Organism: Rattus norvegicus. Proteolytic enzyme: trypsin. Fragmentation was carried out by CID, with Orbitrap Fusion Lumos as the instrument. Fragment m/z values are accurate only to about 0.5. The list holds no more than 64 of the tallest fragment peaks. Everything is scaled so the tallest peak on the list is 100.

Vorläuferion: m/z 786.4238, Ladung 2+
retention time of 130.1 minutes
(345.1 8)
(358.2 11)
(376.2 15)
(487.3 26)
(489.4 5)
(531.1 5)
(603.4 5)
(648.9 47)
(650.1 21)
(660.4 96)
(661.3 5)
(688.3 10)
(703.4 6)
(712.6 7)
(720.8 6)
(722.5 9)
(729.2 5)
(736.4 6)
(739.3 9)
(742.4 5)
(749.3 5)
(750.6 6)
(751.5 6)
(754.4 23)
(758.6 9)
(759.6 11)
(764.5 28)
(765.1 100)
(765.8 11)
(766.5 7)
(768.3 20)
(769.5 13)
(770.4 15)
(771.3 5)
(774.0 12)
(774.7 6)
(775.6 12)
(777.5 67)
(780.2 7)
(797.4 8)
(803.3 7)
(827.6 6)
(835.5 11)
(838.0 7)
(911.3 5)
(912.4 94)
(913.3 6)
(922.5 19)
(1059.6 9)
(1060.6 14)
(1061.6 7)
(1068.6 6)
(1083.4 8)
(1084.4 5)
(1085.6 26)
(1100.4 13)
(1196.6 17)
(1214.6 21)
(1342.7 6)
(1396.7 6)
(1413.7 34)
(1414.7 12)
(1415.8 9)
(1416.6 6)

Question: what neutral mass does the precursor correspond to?
The calculation (m/z − 1.00728) × 2 returns 1570.833 Da.

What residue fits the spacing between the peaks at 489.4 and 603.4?
Measured gap 114.0 versus residue mass 114.0: a match to asparagine (N).

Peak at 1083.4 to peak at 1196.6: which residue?
Delta = 113.2; match: leucine or isoleucine (L/I) (residue mass 113.1).

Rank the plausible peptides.
(tmt)-QEYFDGNLK(tmt)
Conf.: 0.99

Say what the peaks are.
| m/z | ion |
|---|---|
| 358.2 | b1 |
| 376.2 | y1 |
| 487.3 | b2 |
| 489.4 | y2 |
| 603.4 | y3 |
| 660.4 | y4 |
| 661.3 | y4 13C |
| 775.6 | y5 |
| 777.5 | prec-H2O++ |
| 797.4 | b4 |
| 912.4 | b5 |
| 913.3 | b5 13C |
| 922.5 | y6 |
| 1068.6 | y7-NH3 |
| 1083.4 | b7 |
| 1084.4 | b7 13C |
| 1085.6 | y7 |
| 1196.6 | b8 |
| 1214.6 | y8 |

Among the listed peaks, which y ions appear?
y1, y2, y3, y4, y5, y6, y7 and y8.

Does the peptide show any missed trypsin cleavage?
No, none.

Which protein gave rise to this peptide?
Protein disulfide-isomerase A3 (Pdia3, P11598), residues 354 to 362.

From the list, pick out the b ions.
b1, b2, b4, b5, b7 and b8.